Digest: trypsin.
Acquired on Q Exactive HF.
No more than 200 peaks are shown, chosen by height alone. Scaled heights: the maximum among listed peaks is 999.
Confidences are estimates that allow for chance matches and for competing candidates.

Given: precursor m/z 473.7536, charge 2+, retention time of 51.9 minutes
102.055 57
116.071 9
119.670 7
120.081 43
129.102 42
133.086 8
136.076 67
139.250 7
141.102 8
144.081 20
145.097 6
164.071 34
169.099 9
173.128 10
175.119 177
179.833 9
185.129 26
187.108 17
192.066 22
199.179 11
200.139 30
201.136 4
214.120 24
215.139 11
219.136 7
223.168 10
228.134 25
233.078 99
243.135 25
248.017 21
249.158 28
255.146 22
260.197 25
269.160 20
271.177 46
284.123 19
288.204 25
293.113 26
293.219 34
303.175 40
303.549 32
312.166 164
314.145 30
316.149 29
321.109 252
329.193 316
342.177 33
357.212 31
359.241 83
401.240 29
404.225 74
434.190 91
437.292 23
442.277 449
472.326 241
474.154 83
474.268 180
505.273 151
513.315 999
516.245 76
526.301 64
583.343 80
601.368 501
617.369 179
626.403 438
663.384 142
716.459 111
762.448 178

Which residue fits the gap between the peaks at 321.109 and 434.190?
The gap is 113.081, which matches leucine or isoleucine (L/I), residue mass 113.084.

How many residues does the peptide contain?
Number of residues: 8.

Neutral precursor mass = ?
The m/z less the proton mass (1.00728), all multiplied by 2, is 945.493 Da.

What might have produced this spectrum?
[Formyl]-YELALPGR
Confidence in the match: good

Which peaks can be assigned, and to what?
immonium E (102.055) | immonium Y (136.076) | a1 (164.071) | y1 (175.119) | LA internal (185.129) | b1 (192.066) | EL-CO internal (215.139) | EL internal (243.135) | a2 (293.113) | y3-NH3 (312.166) | b2 (321.109) | y3 (329.193) | b3 (434.190) | y4 (442.277) | y5 (513.315) | y6 (626.403)

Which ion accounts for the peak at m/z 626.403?
m/z 626.403 is y6: the last 6 residues (LALPGR), charge 1+.

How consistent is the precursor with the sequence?
That is an error of +0.7 ppm, since the calculated m/z is 473.7533.

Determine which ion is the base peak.
The m/z 513.315 peak is y5, meaning the last 5 residues (ALPGR), charge 1+.

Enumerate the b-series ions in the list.
b1, b2 and b3.